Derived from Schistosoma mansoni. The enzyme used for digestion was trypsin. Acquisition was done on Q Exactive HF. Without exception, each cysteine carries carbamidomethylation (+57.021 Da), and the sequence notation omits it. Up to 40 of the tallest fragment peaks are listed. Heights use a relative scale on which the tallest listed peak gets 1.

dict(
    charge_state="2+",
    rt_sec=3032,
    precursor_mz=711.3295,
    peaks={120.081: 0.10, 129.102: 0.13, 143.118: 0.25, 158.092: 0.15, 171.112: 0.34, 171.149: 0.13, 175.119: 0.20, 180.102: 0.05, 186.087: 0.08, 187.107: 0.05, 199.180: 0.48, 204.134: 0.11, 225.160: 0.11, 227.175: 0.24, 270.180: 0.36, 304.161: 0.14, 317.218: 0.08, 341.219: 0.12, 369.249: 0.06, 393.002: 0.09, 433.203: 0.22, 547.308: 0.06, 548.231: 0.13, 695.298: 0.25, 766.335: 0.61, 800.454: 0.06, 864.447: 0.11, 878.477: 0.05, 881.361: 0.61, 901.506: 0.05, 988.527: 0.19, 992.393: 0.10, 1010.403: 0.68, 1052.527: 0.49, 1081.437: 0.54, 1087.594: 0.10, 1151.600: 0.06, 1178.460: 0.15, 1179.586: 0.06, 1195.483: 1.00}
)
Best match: LLNAEDAFDEER (confidence 0.99)
Theoretical neutral mass: 1420.6470 Da
Share of listed intensity explained: 66%
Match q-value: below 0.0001
Measured neutral mass: 1420.644 Da
What each peak is: [(120.081, "imm. F"), (158.092, "y1-NH3"), (175.119, "y1"), (186.087, "int. NA"), (199.180, "a2"), (227.175, "b2"), (304.161, "y2"), (341.219, "b3"), (433.203, "y3"), (548.231, "y4"), (695.298, "y5"), (766.335, "y6"), (881.361, "y7"), (992.393, "y8-H2O"), (1010.403, "y8"), (1081.437, "y9"), (1178.460, "y10-NH3"), (1195.483, "y10")]
Probable second peptide in the scan: GIVVSTGLM[Oxidation]TEIGK/2 at m/z 710.89, with b2 171.112, y2 204.134, b3 270.180, y3 317.218, b4 369.249, y5 547.308, y8 864.447, y10 1052.527, y11 1151.600